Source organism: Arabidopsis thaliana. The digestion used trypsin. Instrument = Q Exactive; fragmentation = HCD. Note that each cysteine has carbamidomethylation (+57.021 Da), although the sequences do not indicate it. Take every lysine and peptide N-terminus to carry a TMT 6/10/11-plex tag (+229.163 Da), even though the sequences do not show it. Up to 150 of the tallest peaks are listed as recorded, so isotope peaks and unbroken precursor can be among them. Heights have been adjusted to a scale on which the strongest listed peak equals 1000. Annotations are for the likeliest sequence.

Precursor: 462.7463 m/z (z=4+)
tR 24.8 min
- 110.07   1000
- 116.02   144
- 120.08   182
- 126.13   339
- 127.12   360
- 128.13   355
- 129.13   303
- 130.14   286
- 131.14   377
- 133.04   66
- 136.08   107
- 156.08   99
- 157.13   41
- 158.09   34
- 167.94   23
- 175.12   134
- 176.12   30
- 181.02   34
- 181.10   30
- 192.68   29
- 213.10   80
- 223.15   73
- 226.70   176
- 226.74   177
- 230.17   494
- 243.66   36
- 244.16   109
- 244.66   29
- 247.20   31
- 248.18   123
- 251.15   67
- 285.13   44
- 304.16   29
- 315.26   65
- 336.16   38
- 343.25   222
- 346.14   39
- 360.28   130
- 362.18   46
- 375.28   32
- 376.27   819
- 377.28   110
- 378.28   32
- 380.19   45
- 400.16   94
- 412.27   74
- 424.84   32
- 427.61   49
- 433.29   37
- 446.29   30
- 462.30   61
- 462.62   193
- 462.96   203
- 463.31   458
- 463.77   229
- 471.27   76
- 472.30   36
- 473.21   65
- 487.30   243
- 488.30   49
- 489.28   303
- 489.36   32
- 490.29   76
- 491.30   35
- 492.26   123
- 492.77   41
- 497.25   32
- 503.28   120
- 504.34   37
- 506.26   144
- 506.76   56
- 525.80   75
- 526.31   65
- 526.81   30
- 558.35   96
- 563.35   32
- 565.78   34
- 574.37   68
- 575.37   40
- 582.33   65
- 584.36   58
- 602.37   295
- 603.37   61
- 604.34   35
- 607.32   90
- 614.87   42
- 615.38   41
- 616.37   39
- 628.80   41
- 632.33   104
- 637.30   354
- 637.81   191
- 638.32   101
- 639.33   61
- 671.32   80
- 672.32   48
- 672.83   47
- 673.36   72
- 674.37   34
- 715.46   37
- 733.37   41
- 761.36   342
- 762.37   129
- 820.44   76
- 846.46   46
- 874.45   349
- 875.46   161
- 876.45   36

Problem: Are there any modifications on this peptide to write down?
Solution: No modification to report.

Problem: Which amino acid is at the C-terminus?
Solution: Lysine, symbol K.

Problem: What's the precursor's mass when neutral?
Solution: The calculation (m/z − 1.00728) × 4 returns 1846.956 Da.

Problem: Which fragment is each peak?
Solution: y1 at 376.27; y2 at 504.34; b1 at 343.25; b2 at 503.28; b3 at 632.33; b4 at 761.36; b5 at 874.45; b6²⁺ at 506.26; b8²⁺ at 637.30; y2-NH3 at 487.30; y2-NH3²⁺ at 244.16; y3-NH3 at 558.35; y5-NH3 at 820.44; b6-H2O²⁺ at 497.25; a1 at 315.26; a3 at 604.34; a4 at 733.37; a5 at 846.46; int. LH-CO at 223.15; int. LH at 251.15; int. HF at 285.13; int. ELH-H2O at 362.18; int. ELH at 380.19; int. HFD at 400.16; immonium H at 110.07; immonium F at 120.08; immonium C(cam) at 133.04; cleaved tag at 230.17; reporter at 126.13; reporter at 127.12; reporter at 128.13; reporter at 129.13; reporter at 130.14; reporter at 131.14; y2-NH3²⁺ iso1 at 244.66; y1 iso1 at 377.28; y1 iso2 at 378.28; y2-NH3 iso1 at 488.30; b6²⁺ iso1 at 506.76; b8²⁺ iso1 at 637.81; b8²⁺ iso2 at 638.32; b4 iso1 at 762.37; b5 iso1 at 875.46; b5 iso2 at 876.45

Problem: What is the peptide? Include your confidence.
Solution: LCEELHFDAQK
ID confidence: 0.99
Also possible: none

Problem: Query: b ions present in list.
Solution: b1, b2, b3, b4, b5, b6 and b8.